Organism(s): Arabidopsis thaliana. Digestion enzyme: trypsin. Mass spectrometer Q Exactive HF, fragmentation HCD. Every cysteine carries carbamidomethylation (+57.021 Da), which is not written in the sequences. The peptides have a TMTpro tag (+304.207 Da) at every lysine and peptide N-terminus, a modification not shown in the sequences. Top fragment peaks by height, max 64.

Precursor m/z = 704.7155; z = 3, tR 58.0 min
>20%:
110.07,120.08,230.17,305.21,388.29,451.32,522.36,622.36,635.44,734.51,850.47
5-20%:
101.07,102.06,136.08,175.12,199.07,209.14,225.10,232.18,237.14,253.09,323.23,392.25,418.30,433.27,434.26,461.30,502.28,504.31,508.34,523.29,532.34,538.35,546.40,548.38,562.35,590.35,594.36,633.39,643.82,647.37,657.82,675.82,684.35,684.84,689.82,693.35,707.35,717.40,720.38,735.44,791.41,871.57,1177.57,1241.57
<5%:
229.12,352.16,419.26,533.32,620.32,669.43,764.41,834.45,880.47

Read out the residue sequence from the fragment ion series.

Since the precursor at m/z 704.7155 has charge 3+, its neutral mass is 2111.125 Da.

y ladder (C-terminus first), start = water + proton (19.018):
y2 522.36: +503.34 = a gap (could be A + K(+304.21), in either order)
y3 635.44: +113.08 = L/I
y4 734.51: +99.07 = V
y5 871.57: +137.06 = H
MH+ - last y ion: 1240.56 = a gap that this step does not resolve

b series | from N-terminus | start H+ (1.007):
b1 392.25: +391.24 = S with the terminal +304.21
b2 523.29: +131.04 = M
b3 622.36: +99.07 = V
b4 735.44: +113.08 = L/I
b5 850.47: +115.03 = D
b 1241.57: +391.10 = a gap that this step does not resolve

That gives SMVLD(391.10 Da)HVL(503.34 Da); these steps do not settle the rest. Mass does not tell L from I, so L stands for either.

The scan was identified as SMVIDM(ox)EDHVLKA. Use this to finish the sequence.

M(ox)ED weighs 391.105, for the gap of 391.10.
K(tmtpro)A weighs 503.339, for the gap of 503.34.
Peptide mass: 2111.125 Da (calculated).

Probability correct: 99%
Labelled peaks: 102.06 -> Imm-E, 110.07 -> Imm-H, 209.14 -> int. HV-CO, 225.10 -> int. DH-CO, 229.12 -> int. ID, 237.14 -> int. HV, 253.09 -> int. DH, 305.21 -> whole tag, 352.16 -> int. DHV, 392.25 -> b1+, 522.36 -> y2+, 523.29 -> b2+, 546.40 -> int. LK, 594.36 -> a3+, 622.36 -> b3+, 635.44 -> y3+, 689.82 -> b9++, 734.51 -> y4+, 735.44 -> b4+, 850.47 -> b5+, 871.57 -> y5+, 1177.57 -> b8-CH4SO+, 1241.57 -> b8+